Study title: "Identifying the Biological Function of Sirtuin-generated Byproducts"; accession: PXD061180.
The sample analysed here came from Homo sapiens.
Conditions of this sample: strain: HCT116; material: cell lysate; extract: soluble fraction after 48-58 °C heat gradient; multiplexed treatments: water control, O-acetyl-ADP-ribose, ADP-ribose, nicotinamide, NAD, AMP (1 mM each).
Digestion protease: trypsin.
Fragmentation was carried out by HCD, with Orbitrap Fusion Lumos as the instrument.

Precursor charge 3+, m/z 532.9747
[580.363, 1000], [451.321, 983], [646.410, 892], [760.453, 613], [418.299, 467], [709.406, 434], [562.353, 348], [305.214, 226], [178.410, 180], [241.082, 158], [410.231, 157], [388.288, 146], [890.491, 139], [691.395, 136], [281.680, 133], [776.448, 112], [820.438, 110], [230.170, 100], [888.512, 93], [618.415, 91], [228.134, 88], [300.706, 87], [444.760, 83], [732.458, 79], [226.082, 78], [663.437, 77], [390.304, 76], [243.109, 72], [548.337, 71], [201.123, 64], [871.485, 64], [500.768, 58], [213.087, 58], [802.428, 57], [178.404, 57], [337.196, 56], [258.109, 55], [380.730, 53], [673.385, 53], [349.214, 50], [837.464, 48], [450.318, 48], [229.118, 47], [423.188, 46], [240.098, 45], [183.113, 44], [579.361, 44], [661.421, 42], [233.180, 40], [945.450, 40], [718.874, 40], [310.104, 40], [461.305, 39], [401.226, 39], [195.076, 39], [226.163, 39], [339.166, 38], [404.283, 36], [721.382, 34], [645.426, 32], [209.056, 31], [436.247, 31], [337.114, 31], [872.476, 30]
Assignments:
  201.123 int(DL-CO)
  226.163 y1²⁺
  228.134 int(LN)
  229.118 int(DL)
  240.098 int(QE-H2O)
  243.109 int(NQ)
  258.109 int(QE)
  281.680 y2-H2O²⁺
  305.214 intact tag
  390.304 a1
  410.231 y4-H2O²⁺
  418.299 b1
  451.321 y1
  562.353 y2-H2O
  580.363 y2
  618.415 a3
  646.410 b3
  691.395 y3-H2O
  709.406 y3
  732.458 a4
  760.453 b4
  820.438 y4-NH3
  837.464 y4
  871.485 b5-NH3
  888.512 b5
Rank 1: (tmtpro)-LDLNQEEK(tmtpro)
Probability correct: 99%
Close rivals: none in contention
Precursor error: +0.4 ppm
Explained intensity: 72%
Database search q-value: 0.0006
Precursor neutral mass: 1595.902 Da
Order not fixed by the main ion series: D2-L3